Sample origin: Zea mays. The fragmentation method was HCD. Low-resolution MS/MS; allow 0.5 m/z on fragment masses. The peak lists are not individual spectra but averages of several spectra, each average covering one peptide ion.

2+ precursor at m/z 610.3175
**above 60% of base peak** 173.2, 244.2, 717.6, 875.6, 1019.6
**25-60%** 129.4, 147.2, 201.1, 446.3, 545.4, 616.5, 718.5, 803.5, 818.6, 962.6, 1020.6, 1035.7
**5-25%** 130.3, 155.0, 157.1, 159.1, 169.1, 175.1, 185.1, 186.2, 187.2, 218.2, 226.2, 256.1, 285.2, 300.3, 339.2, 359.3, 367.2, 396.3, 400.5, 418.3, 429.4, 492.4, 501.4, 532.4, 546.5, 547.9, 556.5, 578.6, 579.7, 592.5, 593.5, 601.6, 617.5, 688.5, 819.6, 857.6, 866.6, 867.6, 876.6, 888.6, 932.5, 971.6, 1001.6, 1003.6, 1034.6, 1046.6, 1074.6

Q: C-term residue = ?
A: The residue is arginine (R).

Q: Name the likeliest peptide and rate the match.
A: AEGSGTTAVSALR (confident)

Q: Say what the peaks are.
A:
m/z 157.1: y1-H2O
m/z 173.2: a2
m/z 175.1: y1
m/z 201.1: b2
m/z 359.3: y3
m/z 446.3: y4
m/z 545.4: y5
m/z 546.5: y5 13C
m/z 601.6: parent-H2O^2+
m/z 616.5: y6
m/z 617.5: y6 13C
m/z 717.6: y7
m/z 818.6: y8
m/z 819.6: y8 13C
m/z 875.6: y9
m/z 876.6: y9 13C
m/z 932.5: b11
m/z 962.6: y10
m/z 1001.6: y11-H2O
m/z 1019.6: y11
m/z 1020.6: y11 13C